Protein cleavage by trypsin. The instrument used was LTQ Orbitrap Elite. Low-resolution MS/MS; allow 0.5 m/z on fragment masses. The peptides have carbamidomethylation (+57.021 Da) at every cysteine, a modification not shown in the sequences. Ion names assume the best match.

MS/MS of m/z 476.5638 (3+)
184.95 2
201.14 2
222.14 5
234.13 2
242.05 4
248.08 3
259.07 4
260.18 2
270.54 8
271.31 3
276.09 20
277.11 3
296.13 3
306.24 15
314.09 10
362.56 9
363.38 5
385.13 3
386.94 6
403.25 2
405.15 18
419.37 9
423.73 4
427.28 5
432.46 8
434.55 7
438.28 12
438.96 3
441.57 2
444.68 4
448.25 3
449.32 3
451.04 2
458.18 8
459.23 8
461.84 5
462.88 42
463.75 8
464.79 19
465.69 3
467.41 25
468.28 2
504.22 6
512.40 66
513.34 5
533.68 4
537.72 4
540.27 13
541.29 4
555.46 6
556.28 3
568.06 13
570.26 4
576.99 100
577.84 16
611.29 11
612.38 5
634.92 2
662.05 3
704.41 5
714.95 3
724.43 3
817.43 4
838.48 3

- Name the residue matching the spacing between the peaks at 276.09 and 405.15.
  The distance between the peaks is 129.06, which fits the residue mass of glutamate (E), 129.04.

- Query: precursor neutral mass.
  1426.670 Da, where the mass equals 3 times (m/z − 1.00728).

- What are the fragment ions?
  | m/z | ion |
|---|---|
| 306.24 | y2 |
| 540.27 | y4 |
| 611.29 | y5 |
| 724.43 | y6 |
| 362.56 | y6^2 |
| 419.37 | y7^2 |
| 462.88 | y8^2 |
| 512.40 | y9^2 |
| 576.99 | y10^2 |
| 438.28 | y11^3 |
| 276.09 | b2 |
| 405.15 | b3 |
| 504.22 | b4 |
| 704.41 | b6 |
| 817.43 | b7 |
| 568.06 | y10-18^2 |
| 248.08 | a2 |
| 541.29 | y4 13C |
| 612.38 | y5 13C |

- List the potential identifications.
  DCEVSLLAPHMR
Chance of being right: 99%

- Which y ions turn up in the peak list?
  y2, y4, y5, y6, y7, y8, y9, y10 and y11.

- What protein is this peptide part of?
  Uncharacterized protein (Tb05.1P6.850, Q57ZP1), residues 347 to 358.

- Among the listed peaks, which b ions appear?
  b2, b3, b4, b6 and b7.

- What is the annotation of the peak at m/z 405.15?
  Peak at m/z 405.15, assigned b3: the first 3 residues (DCE), charge 1+.